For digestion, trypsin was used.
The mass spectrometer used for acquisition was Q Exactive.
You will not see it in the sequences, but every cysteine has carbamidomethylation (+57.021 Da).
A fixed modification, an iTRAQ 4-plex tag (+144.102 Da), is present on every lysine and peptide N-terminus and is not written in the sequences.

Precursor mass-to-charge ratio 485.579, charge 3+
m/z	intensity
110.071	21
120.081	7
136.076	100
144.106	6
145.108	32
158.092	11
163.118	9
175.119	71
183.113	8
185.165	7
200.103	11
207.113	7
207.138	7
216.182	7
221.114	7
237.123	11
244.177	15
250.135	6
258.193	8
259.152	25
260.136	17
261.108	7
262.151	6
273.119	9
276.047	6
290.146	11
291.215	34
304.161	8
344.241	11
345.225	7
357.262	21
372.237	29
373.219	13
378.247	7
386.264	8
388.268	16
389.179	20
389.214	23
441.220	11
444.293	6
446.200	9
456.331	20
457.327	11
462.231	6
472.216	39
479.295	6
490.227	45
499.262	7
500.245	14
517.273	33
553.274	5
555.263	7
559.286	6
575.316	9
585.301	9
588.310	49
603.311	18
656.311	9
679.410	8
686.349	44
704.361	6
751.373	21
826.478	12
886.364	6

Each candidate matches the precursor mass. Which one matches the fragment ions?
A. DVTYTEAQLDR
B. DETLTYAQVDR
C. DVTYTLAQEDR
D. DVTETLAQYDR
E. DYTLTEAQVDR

Choice B, DETLTYAQVDR. b and y ions with a match: 3 for A, 11 for B, 3 for C, 3 for D and 6 for E.

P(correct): 99%
Labelled peaks: 175.12 (y1); 290.15 (y2); 389.21 (y3); 517.27 (y4); 588.31 (y5); 751.37 (y6); 260.14 (b1); 389.18 (b2); 490.23 (b3); 603.31 (b4); 704.36 (b5); 158.09 (y1-NH3); 273.12 (y2-NH3); 499.26 (y4-H2O); 500.25 (y4-NH3); 250.14 (y4-H2O 2+); 472.22 (b3-H2O); 585.30 (b4-H2O); 686.35 (b5-H2O); 462.23 (a3); 575.32 (a4); 200.10 (AQ internal); 136.08 (immonium Y); 145.11 (whole tag)